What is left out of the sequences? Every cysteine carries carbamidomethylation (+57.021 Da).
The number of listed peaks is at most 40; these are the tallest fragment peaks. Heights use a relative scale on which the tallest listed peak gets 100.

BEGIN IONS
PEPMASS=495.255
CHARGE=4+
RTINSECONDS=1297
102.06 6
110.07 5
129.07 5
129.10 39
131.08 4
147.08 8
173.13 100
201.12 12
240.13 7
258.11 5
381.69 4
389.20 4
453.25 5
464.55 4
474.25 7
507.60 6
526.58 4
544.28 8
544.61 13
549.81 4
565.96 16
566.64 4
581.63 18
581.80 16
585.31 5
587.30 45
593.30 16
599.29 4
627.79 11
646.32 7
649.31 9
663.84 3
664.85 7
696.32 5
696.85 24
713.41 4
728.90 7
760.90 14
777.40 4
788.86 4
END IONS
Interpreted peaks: immonium E 102.06 | internal GA 129.07 | a2 173.13 | b2 201.12 | internal EQ 258.11 | y6 2+ 389.20 | y7 2+ 453.25 | y13 3+ 507.60 | y9-H2O 2+ 544.28 | y10 2+ 581.80 | y5-CH4SO 585.31 | y15 3+ 593.30 | y11 2+ 646.32 | y5 649.31 | y12-CH4SO 2+ 664.85 | y12 2+ 696.85 | y6-CH4SO 713.41 | y13-CH4SO 2+ 728.90 | y13 2+ 760.90 | y6 777.40
Best candidate: SIEQKTEGAEKKQQM[Oxidation]AR
Match confidence: 99%
Elemental formula: C80H140N26O30S
Calculated mass: 1976.9949 Da
Bonds covered: 8 of 16
Protein match: 14-3-3 protein zeta/delta (YWHAZ, P63104)
Protein positions: 64-80
Species: Homo sapiens
Precursor neutral mass: 1976.991 Da

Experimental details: Biological source: Homo sapiens. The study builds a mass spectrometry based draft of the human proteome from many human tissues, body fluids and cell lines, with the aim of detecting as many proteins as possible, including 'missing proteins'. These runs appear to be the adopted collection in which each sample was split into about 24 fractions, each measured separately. MS/MS fragmentation: HCD.